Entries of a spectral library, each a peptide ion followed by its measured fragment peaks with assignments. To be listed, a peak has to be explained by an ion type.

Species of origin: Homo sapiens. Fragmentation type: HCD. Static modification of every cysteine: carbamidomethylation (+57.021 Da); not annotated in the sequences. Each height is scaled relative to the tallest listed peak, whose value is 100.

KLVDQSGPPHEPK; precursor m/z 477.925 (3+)
110.071	13	immonium H
129.102	100	y1-H2O
147.112	13	y1
235.118	25	internal-PH
244.164	76	y2
327.183	29	b6-H2O++
341.254	12	b3
352.688	37	y6++
355.195	19	y3-H2O
364.160	25	internal-PHE
381.200	16	y7++
456.281	25	b4
461.212	14	internal-PPHE
472.247	42	precursor-NH3+++
480.230	13	y9-NH3++
510.266	20	y4
530.284	21	b10++
546.256	21	y10++
584.339	13	b5
594.799	26	b11++
595.791	30	y11++
607.317	94	y5
652.333	15	y12++
704.370	65	y6
728.392	53	b7
761.393	30	y7
848.430	31	y8
1091.510	21	y10
ID confidence: 99%

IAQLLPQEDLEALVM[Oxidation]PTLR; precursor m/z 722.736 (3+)
101.071	34	immonium Q
102.055	20	immonium E
157.133	18	a2
175.119	20	y1
185.128	34	b2
226.118	36	internal-PQ
227.175	21	internal-LL
313.186	91	b3
355.161	30	internal-PQE
426.271	84	b4
470.187	67	internal-PQED
486.303	100	y4
511.360	21	a5
539.354	77	b5
583.268	27	internal-PQEDL
633.337	81	y5
668.411	41	y6-CH4SO
712.310	51	internal-PQEDLE
732.405	100	y6
781.492	24	y7-CH4SO
814.421	41	y14++
845.491	41	y7
852.530	27	y8-CH4SO
916.527	50	y8
1008.531	25	b9
1045.576	29	y9
ID confidence: 99%